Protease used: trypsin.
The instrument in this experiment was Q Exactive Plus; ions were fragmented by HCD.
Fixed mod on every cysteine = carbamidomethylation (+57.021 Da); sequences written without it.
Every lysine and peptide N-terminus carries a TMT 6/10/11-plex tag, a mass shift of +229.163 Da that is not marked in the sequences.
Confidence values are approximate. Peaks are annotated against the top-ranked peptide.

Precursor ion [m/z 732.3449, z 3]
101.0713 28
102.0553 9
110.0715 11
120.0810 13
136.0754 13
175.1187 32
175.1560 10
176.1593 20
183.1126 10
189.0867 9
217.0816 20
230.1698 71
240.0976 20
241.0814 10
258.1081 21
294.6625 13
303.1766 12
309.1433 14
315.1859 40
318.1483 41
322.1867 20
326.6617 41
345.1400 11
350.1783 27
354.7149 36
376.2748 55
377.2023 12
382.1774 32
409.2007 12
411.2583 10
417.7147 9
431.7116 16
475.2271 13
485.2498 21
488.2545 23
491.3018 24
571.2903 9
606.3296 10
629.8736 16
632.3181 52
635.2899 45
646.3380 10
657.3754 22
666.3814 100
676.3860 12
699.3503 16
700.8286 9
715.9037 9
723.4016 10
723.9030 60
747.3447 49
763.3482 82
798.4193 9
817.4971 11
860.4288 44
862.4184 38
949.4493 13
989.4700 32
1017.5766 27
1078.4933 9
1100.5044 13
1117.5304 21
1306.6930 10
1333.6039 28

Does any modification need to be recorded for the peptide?
Yes, modified as follows: oxidation on M3.

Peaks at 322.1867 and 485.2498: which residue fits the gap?
Between the peaks lies a gap of 163.0631, matching tyrosine (Y), for which the residue mass is 163.0633.

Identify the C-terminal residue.
Arginine, i.e. R.

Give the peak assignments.
175.1187 is y(1) +R | 322.1867 is y(2) +F | 485.2498 is y(3) +Y | 632.3181 is y(4) +F | 747.3447 is y(5) +D | 860.4288 is y(6) +I | 989.4700 is y(7) +E | 1117.5304 is y(8) +Q | 1333.6039 is y(10) +SE | 488.2545 is b(2) +EE | 635.2899 is b(3) +M[Oxidation] | 763.3482 is b(4) +Q | 862.4184 is b(5) +V | 949.4493 is b(6) +S | 1078.4933 is b(7) +E | 1100.5044 is y(8)-NH3 | 571.2903 is b(3)-CH4SO | 699.3503 is b(4)-CH4SO | 798.4193 is b(5)-CH4SO | 345.1400 is int. SEQ | 101.0713 is Q immonium | 102.0553 is E immonium | 120.0810 is F immonium | 136.0754 is Y immonium | 230.1698 is whole tag

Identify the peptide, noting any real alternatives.
EEM[Oxidation]QVSEQEIDFYFR (99%)

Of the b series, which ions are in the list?
b2, b3, b4, b5, b6 and b7.

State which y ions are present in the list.
y1, y2, y3, y4, y5, y6, y7, y8 and y10.

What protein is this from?
Trigger factor (tig, A0A6P1ZGE1), residues 366 to 380.

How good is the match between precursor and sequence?
A theoretical m/z of 732.3437 puts the error at +1.7 ppm.